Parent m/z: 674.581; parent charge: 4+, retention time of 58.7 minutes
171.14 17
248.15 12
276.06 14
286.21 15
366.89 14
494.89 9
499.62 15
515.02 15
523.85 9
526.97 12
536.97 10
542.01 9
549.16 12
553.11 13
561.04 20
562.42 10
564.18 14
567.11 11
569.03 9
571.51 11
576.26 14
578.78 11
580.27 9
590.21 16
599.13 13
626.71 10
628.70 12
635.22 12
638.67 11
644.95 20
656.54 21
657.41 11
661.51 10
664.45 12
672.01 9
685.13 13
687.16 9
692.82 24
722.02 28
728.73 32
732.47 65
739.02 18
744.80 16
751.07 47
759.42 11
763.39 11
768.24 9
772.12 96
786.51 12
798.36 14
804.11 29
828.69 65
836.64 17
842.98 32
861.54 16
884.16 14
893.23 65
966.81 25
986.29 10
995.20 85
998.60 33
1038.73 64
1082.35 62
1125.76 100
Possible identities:
#1 GLDC[+57.0215]SSSGFELSSLEKHEPSILFR	firm
Modifications: carbamidomethylation on C4
Chemical formula: C117H183N31O40S
Theoretical neutral mass: 2694.2959 Da
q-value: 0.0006
Source protein: Microtubule-associated protein 1A isoform X1 (MAP1A, A0ABM5EWX5)
Protein positions: 2395-2418
Order taken from the database: G1-L2, L14-K16, P19-R24
Annotated peaks: 1125.76 is y20++, 772.12 is y13++, 995.20 is y17++, 732.47 is y6, 893.23 is y15++, 828.69 is y14++, 1038.73 is y18++, 1082.35 is y19++, 751.07 is y20+++, 998.60 is y8, 728.73 is y12++, 722.02 is y19+++, 966.81 is y16++, 644.95 is y16+++, 171.14 is b2, 861.54 is y7, 286.21 is b3, 366.89 is y6++, 685.13 is y11++, 664.45 is b13++

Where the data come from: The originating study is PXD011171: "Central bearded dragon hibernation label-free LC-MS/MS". The biological material was derived from Pogona vitticeps. For digestion, trypsin was used. Instrument | Orbitrap Fusion Lumos. Fragments were measured at unit resolution, so match them within 0.5 m/z.